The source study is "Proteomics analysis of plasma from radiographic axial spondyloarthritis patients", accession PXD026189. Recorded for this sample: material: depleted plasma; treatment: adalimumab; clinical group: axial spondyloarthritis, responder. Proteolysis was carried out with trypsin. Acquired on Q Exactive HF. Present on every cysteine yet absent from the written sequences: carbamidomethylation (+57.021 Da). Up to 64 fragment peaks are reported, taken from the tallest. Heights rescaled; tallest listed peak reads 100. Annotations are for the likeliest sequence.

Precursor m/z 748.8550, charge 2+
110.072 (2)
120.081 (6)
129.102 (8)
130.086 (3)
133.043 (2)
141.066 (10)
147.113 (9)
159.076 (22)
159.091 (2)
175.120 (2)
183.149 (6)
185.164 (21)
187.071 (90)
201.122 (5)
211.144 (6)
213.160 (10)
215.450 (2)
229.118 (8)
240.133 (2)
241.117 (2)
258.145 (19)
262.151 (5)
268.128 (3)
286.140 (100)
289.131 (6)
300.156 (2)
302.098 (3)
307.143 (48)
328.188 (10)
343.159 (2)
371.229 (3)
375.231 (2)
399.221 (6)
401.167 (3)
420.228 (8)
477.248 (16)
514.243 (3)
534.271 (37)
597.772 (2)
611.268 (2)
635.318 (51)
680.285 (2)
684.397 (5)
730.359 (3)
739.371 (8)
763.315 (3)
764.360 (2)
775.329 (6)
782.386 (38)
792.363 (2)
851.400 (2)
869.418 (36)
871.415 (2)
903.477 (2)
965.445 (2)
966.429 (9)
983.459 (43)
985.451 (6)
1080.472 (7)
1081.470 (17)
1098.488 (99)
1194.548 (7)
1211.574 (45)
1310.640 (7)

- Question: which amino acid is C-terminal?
  Lysine [K].

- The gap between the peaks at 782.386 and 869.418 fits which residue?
  The two peaks differ by 87.032; this matches serine (S), residue mass 87.032.

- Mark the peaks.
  {"y1+": 147.11, "y2+": 307.14, "y3+": 420.23, "y4+": 477.25, "y5+": 534.27, "y6+": 635.32, "y7+": 782.39, "y8+": 869.42, "y9+": 983.46, "y10+": 1098.49, "y11+": 1211.57, "y12+": 1310.64, "b2+": 187.07, "b3+": 286.14, "b4+": 399.22, "y1-H2O+": 129.10, "y1-NH3+": 130.09, "y2-H2O+": 289.13, "y8-H2O+": 851.40, "y9-H2O+": 965.45, "y9-NH3+": 966.43, "y10-H2O+": 1080.47, "y10-NH3+": 1081.47, "y11-NH3+": 1194.55, "y11-NH3++": 597.77, "b3-H2O+": 268.13, "b6-NH3+": 611.27, "a2+": 159.08, "a3+": 258.15, "a4+": 371.23, "internal-VL-CO": 185.16, "internal-EV-CO": 201.12, "internal-VL": 213.16, "internal-EV": 229.12, "internal-VLD": 328.19, "internal-LDN": 343.16, "Imm-F": 120.08, "Imm-C(cam)": 133.04}

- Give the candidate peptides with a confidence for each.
  GEVLDNSFTGGICK
Match confidence: high, 99%

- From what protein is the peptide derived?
  Complement component C6 (C6, P13671), residues 206 to 219.